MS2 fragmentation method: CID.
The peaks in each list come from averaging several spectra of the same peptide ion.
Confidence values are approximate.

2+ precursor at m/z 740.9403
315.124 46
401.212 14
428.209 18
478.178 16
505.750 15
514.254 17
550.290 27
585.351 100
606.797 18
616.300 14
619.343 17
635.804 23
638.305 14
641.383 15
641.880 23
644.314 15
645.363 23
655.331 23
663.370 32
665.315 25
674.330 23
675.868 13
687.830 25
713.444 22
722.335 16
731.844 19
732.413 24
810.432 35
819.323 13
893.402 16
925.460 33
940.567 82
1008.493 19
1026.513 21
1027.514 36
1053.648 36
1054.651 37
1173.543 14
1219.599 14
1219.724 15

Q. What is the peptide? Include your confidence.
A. AQDIINLKPLIDK
Reliability: 0.99

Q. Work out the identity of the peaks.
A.
585.351	y5
713.444	y6
940.567	y8
1053.648	y9
641.383	y11 2+
315.124	b3
428.209	b4
655.331	b6
1219.724	b11
638.305	b6-NH3
732.413	p-NH3 2+
641.880	y11 2+ iso1
1054.651	y9 iso1

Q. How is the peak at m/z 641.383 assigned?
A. The annotation at m/z 641.383 is y11 2+, which stands for the last 11 residues (DIINLKPLIDK), charge 2+.

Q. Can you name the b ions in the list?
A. b3, b4, b6 and b11.